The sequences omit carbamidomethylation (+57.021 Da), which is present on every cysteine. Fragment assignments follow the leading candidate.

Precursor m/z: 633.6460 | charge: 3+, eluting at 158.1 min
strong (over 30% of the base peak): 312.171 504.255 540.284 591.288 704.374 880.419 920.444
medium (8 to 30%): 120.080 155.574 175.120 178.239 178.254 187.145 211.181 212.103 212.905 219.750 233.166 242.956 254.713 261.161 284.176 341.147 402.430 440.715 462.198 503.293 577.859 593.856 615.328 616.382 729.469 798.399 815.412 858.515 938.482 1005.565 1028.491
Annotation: y1+ +R (175.120); y5+ (504.255); y6+ +S (591.288); y7+ +I (704.374); y9+ +SE (920.444); b2+ +[+26.0157]-VW (312.171); b4+ +LD (540.284); b7+ +PNE (880.419); y8-H2O+ (815.412); a2+ (284.176); internal-PN (212.103); internal-PNE (341.147)
Peptide call: [+26.0157]-VWLDPNEVSEISGANSR, probability 0.85
Calculated mass: 1897.9170 Da; Precursor mass error: -0.4 ppm; Intensity explained: 52%; Backbone bonds with an ion: 8 of 16; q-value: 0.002; Protein match: Large ribosomal subunit protein eL19 (rpl-19, O02639); Protein's organism: Caenorhabditis elegans; Measured neutral mass: 1897.916 Da

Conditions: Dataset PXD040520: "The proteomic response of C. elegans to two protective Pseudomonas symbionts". In terms of species, the sample is from Caenorhabditis elegans. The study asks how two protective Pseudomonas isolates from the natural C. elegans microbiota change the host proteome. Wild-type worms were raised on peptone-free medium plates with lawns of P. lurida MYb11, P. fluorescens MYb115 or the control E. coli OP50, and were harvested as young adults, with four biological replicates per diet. Experimental condition: material: whole body; genotype: wild type; treatment: Escherichia coli OP50 (control); time: 12 h post L4 (young adult); medium: peptone-free medium plates. Peptides were generated by digestion with trypsin. Acquired on Orbitrap Fusion Lumos with HCD.